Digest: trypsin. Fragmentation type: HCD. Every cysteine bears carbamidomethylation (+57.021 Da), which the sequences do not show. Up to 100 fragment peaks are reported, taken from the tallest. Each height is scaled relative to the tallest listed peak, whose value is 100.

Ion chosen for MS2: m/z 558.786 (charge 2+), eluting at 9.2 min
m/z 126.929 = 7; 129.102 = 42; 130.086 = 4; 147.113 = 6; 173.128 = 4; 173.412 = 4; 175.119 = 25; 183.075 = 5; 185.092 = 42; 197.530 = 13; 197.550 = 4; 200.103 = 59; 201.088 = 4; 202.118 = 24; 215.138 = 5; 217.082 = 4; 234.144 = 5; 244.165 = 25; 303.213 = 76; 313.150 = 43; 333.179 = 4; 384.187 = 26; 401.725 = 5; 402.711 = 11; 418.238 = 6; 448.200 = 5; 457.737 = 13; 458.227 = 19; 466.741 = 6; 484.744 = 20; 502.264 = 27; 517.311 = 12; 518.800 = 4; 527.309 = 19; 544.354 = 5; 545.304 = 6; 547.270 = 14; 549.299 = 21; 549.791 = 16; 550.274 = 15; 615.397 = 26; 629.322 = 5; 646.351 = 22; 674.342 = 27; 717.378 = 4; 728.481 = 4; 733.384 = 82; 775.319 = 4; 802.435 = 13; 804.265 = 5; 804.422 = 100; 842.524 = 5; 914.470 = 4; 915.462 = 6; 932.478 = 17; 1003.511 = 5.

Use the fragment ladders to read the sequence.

The neutral mass calculated from the precursor m/z 558.786 and charge 2+ is 1115.557 Da.

y series, C-terminal end first, starting from the mass of water plus a proton (19.018):
y1 175.119: +156.101 = R
y2 303.213: +128.094 = K
y3 418.238: +115.025 = D
y4 517.311: +99.073 = V
y5 646.351: +129.040 = E
y6 733.384: +87.033 = S
y7 804.422: +71.038 = A
y8 932.478: +128.056 = Q
y9 1003.511: +71.033 = A
Spacing between the final y ion and MH+: 113.05 = A with the terminal +42.01

b ions in order from the N-terminus, measured from a proton (1.007):
b2 185.092: +184.085 = a gap, perhaps P + S
b3 313.150: +128.058 = Q
b4 384.187: +71.037 = A

The matched peptide reads [Acetyl]-AAQASEVDKR and has a calculated mass of 1115.557 Da.

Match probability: 99%
Identified fragments:
y1 175.12
b2 185.09
internal AQ 200.10
internal SE 217.08
y2 303.21
b3 313.15
b4 384.19
y7^2+ 402.71
y3 418.24
y8-H2O^2+ 457.74
y8-NH3^2+ 458.23
y8^2+ 466.74
y9^2+ 502.26
y4 517.31
precursor-NH3^2+ 550.27
y5-NH3 629.32
y5 646.35
y6 733.38
y7 804.42
y8-H2O 914.47
y8-NH3 915.46
y8 932.48
y9 1003.51